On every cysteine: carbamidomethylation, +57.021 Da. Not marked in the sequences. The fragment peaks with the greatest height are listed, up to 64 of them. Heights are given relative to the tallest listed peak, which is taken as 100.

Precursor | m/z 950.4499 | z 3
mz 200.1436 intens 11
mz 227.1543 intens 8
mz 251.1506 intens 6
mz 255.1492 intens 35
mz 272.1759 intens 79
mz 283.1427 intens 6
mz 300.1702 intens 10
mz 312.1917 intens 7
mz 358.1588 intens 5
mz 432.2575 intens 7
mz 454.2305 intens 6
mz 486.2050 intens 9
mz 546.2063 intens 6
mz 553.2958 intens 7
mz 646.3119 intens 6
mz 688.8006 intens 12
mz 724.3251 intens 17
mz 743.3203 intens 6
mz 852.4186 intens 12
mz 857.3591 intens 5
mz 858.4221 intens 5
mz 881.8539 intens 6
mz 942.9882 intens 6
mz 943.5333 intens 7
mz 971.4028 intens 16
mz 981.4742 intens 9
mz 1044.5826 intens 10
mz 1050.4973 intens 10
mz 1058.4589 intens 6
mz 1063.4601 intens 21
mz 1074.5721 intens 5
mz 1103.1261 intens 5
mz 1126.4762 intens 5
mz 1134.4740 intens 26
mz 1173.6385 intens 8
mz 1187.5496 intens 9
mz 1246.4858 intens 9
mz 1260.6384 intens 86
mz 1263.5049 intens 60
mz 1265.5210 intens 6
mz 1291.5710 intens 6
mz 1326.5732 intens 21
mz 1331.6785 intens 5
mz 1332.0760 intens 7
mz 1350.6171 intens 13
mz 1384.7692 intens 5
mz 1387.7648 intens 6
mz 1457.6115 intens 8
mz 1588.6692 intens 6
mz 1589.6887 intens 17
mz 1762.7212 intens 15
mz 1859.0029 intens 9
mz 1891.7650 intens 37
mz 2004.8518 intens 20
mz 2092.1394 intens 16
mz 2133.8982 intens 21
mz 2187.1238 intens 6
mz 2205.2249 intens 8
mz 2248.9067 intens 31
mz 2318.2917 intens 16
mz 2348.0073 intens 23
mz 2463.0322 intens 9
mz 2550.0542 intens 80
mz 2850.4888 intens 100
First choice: HLETMMNNYELAAAPITPQMFGNAGK (confidence 90%)
Chemical formula: C124H193N33O38S3 | Monoisotopic mass: 2848.3346 Da | Precursor error: -2.4 ppm | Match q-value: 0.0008 | From protein: Sterol carrier protein 2 (NEMVEDRAFT_v1g207642, A7S6P2) | Location: 135-160 | Measured neutral mass: 2848.328 Da | Order not shown by the fragments: H1-L2, E3-M6, P15-I16, T17-P18, Q19-K26
Interpreted peaks: 1260.6384: y12 | 1263.5049: b10 | 1134.4740: b9 | 1589.6887: b14 | 724.3251: b12^2 | 971.4028: b8 | 688.8006: b11^2 | 852.4186: y8 | 1050.4973: y10 | 1246.4858: b10-17 | 486.2050: b8^2 | 312.1917: internal-PIT | 743.3203: b6 | 1291.5710: y24-17^2 | 251.1506: b2 | 1331.6785: y13 | 857.3591: b7

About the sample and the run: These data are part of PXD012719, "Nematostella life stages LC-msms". Source species: Nematostella vectensis. Digestion of the proteins employed trypsin. For these measurements the instrument was Q Exactive. Fragment m/z values are singly charged equivalents where a charge could be assigned, and as recorded otherwise.